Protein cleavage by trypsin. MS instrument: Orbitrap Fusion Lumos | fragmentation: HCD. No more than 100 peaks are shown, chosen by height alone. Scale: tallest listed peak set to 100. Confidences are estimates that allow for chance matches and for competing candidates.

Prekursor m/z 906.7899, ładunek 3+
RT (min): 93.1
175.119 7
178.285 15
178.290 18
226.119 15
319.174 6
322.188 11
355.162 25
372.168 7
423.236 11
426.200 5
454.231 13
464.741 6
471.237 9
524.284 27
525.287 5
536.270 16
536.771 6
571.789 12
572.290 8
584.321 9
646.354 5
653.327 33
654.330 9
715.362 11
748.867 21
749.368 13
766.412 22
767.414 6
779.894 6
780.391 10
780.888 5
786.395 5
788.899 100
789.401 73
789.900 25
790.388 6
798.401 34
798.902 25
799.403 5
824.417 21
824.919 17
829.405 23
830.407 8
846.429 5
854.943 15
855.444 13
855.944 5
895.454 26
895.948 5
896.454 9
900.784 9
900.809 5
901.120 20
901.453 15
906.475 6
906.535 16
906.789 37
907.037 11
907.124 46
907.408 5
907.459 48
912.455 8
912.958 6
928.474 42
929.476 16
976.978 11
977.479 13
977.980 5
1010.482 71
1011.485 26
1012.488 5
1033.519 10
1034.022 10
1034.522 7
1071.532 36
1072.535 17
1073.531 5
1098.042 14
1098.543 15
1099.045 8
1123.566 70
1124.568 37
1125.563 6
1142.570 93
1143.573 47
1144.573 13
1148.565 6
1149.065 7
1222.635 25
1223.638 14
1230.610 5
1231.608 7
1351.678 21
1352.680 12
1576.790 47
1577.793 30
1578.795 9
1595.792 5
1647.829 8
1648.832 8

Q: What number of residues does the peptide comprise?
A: Residues: 23.

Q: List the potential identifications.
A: {"AHYVLMNVE[+14.0157]APQEVIDELETTFR": "90%"}

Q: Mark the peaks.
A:
m/z 788.899: y13(2+)
m/z 1142.570: b10
m/z 789.401: y13(2+) isotope
m/z 1010.482: y8
m/z 1123.566: y9
m/z 907.459: precursor(3+) 2nd isotope
m/z 1143.573: b10 isotope
m/z 1576.790: y13
m/z 907.124: precursor(3+) isotope
m/z 928.474: b8
m/z 906.789: precursor(3+)
m/z 1124.568: y9 isotope
m/z 1071.532: b9
m/z 798.401: b14(2+)
m/z 653.327: y5
m/z 1577.793: y13 isotope
m/z 524.284: y4
m/z 1011.485: y8 isotope
m/z 895.454: y7
m/z 1222.635: y10
m/z 789.900: y13(2+) 2nd isotope
m/z 798.902: b14(2+) isotope
m/z 355.162: int(PQE)
m/z 829.405: b7
m/z 766.412: y6
m/z 748.867: b13(2+)
m/z 1351.678: y11
m/z 824.417: y14(2+)
m/z 901.120: precursor-NH3(3+)
m/z 824.919: y14(2+) isotope
m/z 1072.535: b9 isotope
m/z 929.476: b8 isotope
m/z 536.270: b9(2+)
m/z 854.943: b15(2+)
m/z 901.453: precursor-NH3(3+) isotope
m/z 1098.543: b19(2+) isotope
m/z 226.119: int(PQ)
m/z 1098.042: b19(2+)
m/z 1223.638: y10 isotope
m/z 454.231: int(PQEV)
m/z 749.368: b13(2+) isotope
m/z 855.444: b15(2+) isotope
m/z 977.479: b17(2+) isotope
m/z 1144.573: b10 2nd isotope
m/z 1352.680: y11 isotope
m/z 571.789: b10(2+)
m/z 322.188: y2
m/z 976.978: b17(2+)
m/z 423.236: y3
m/z 715.362: b6
m/z 1033.519: b18(2+)
m/z 780.391: y13-NH3(2+)
m/z 1034.022: b18(2+) isotope
m/z 654.330: y5 isotope
m/z 584.321: b5
m/z 471.237: b4
m/z 896.454: y7 isotope
m/z 900.784: precursor-H2O(3+)
m/z 1578.795: y13 2nd isotope
m/z 912.455: b16(2+)
m/z 1099.045: b19(2+) 2nd isotope
m/z 830.407: b7 isotope
m/z 1647.829: y14
m/z 572.290: b10(2+) isotope
m/z 1648.832: y14 isotope
m/z 372.168: b3
m/z 1034.522: b18(2+) 2nd isotope
m/z 1149.065: b20(2+) isotope
m/z 175.119: y1
m/z 912.958: b16(2+) isotope
m/z 536.771: b9(2+) isotope
m/z 464.741: b8(2+)
m/z 779.894: y13-H2O(2+)
m/z 1125.563: y9 2nd isotope
m/z 1148.565: b20(2+)
m/z 767.414: y6 isotope
m/z 525.287: y4 isotope
m/z 799.403: b14(2+) 2nd isotope
m/z 855.944: b15(2+) 2nd isotope
m/z 977.980: b17(2+) 2nd isotope
m/z 1012.488: y8 2nd isotope
m/z 780.888: y13-NH3(2+) isotope
m/z 846.429: b15-NH3(2+)
m/z 1073.531: b9 2nd isotope
m/z 426.200: int(APQE)
m/z 1595.792: b14

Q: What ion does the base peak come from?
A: Peak m/z 788.899 -> y13(2+): the last 13 residues (PQEVIDELETTFR), charge 2+.

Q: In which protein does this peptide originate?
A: Small ribosomal subunit protein bS6 (rpsF, P0A4D1), residues 57 to 79.

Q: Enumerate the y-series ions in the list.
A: y1, y2, y3, y4, y5, y6, y7, y8, y9, y10, y11, y13 and y14.